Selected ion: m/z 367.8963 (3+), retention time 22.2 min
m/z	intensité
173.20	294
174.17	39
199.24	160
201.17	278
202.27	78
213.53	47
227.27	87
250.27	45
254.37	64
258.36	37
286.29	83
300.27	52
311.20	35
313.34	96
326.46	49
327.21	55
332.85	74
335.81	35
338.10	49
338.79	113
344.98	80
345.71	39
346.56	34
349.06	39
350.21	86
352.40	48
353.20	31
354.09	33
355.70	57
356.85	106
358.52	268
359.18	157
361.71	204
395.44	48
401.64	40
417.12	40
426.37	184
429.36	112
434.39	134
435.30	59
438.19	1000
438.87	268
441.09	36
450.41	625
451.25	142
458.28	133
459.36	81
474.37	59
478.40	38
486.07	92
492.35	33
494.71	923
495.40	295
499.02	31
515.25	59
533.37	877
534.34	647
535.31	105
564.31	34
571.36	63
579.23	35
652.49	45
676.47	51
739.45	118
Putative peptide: ILK(+8)SPEIQR(+10)
Confidence: 99%
Other candidates: -
Modified residues: a heavy SILAC label on K3 and a heavy SILAC label on R9
Explained intensity: 41%
Source protein: Large ribosomal subunit protein uL4 (Rpl4, Q9D8E6)
Species: Mus musculus
Observed mass: 1100.667 Da
Fragment matches: y2 313.34, y3 426.37, y5 652.49, y6 739.45, y7 2+ 438.19, y8 2+ 494.71, b2 227.27, b4 450.41, b6 676.47, b6 2+ 338.79, b7 2+ 395.44, y7-H2O 2+ 429.36, y8-H2O 2+ 486.07, a2 199.24, b4 iso1 451.25

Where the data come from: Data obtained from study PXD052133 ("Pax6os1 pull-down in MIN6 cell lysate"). Species sampled: Mus musculus. Recorded for this sample: strain: MIN6; material: cell lysate; treatment: RNA pull-down; bait: Pax6os1 (heavy) mixed with Slc16a1 3' UTR control (light). Proteolytic enzyme: trypsin. MS2 spectra: CID, acquired on Orbitrap Fusion. Fragment m/z values are accurate only to about 0.5.